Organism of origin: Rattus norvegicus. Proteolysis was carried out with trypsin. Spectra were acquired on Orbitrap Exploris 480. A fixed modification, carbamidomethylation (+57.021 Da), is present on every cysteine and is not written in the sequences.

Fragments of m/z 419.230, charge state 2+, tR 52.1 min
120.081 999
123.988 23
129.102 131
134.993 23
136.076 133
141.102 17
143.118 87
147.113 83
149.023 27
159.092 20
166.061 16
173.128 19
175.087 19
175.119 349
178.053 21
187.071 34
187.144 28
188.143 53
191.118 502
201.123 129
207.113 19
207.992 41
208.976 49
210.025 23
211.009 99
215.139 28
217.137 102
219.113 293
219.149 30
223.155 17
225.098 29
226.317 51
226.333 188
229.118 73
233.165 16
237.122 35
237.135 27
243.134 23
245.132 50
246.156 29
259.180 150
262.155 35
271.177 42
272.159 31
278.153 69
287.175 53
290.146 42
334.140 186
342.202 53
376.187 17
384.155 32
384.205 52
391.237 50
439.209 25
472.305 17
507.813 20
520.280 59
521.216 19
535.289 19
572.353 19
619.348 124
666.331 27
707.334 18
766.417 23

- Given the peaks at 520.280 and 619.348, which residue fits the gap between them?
  Peak-to-peak difference 99.068; matches valine (V), residue mass 99.068.

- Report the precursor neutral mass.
  836.445 Da = 2 × (m/z − 1.00728).

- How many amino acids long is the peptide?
  7 residues in total.

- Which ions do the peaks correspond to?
  y1 = 147.113, y2 = 278.153, y3 = 391.237, y4 = 520.280, y5 = 619.348, y6 = 766.417, b2 = 219.113, y1-H2O = 129.102, a2 = 191.118, int VE-CO = 201.123, int EL-CO = 215.139, int LM-CO = 217.137, int VE = 229.118, int EL = 243.134, int LM = 245.132, int VEL = 342.202, int FVE = 376.187, Imm-F = 120.081

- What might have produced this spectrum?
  {"AFVELMK": "99%"}

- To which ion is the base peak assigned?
  The m/z 120.081 peak is Imm-F, meaning the immonium ion of phenylalanine.

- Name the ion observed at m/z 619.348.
  Ion: y5. m/z: 619.348. Corresponds to the last 5 residues (VELMK), charge 1+.

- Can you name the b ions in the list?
  b2.

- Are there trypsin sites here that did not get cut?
  Missed sites: 0.